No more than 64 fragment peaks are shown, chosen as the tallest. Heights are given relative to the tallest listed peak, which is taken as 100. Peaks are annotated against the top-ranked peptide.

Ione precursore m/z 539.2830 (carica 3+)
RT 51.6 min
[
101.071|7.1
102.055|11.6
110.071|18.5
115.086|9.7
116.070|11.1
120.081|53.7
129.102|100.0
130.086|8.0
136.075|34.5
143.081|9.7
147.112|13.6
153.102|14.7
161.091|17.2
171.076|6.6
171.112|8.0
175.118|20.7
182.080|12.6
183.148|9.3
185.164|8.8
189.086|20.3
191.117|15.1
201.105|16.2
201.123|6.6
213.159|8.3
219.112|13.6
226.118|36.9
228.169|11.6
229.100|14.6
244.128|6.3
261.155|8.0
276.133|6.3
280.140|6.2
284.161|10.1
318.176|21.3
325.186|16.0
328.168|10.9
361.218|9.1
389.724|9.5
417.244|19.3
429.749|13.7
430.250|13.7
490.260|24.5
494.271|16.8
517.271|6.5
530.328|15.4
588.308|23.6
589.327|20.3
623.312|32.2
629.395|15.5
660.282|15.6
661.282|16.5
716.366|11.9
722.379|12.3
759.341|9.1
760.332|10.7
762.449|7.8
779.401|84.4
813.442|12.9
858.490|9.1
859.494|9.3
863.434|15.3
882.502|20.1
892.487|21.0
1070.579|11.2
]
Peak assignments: y1 +K 147.112, y2 +N 261.155, y3 +G 318.176, y4 +V 417.244, y5 +L 530.328, y6 +V 629.395, b2 +VK 228.169, b6 660.282, y1-H2O 129.102, y1-NH3 130.086, y2-NH3 244.128, b3-H2O 325.186
Top hit: VKDSDDVPMVLVGNK (90%)
Chemical formula: C69H118N18O24S
Monoisotopic mass: 1614.8287 Da
Precursor mass error: -1.0 ppm
Bond coverage: 8 of 14
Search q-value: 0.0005
Precursor neutral mass: 1614.827 Da
Residues the ladder does not order: V1-K2, D3-D6, V7-M9

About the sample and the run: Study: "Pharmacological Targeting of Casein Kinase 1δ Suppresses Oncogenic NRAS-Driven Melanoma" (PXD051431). The sample originates from Homo sapiens. Sample conditions: material: cells; treatment: bait: FLAG-S-USP46; extract: tandem affinity purification (anti-FLAG then S-protein). The proteins underwent trypsin digestion. The peptide ions were fragmented by HCD; the mass spectrometer was Q Exactive.